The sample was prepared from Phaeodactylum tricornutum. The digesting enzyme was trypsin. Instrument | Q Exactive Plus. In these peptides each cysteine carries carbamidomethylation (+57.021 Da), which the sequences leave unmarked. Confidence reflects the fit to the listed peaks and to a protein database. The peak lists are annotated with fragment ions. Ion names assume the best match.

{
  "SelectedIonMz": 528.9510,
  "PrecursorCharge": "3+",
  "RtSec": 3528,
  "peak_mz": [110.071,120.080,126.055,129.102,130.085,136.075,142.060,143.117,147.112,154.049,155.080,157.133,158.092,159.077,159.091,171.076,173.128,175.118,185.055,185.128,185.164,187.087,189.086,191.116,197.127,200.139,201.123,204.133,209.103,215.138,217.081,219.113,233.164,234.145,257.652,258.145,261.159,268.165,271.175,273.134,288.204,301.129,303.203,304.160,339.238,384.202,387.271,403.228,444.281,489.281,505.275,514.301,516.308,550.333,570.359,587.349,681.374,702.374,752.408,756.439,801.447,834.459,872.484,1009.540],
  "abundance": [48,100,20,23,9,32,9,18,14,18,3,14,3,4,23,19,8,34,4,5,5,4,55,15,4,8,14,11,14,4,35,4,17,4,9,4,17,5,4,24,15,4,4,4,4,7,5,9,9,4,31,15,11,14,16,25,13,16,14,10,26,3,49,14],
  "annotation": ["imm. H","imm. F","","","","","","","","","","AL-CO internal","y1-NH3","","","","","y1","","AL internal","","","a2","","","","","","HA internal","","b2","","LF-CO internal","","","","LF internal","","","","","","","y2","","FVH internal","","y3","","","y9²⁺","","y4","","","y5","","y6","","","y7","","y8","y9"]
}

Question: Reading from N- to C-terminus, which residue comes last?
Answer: Arginine (R)

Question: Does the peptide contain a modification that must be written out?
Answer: No, there is none to report.

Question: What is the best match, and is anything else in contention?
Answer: SELFVHAVDALVER
Posterior probability: 0.99
Next best: none close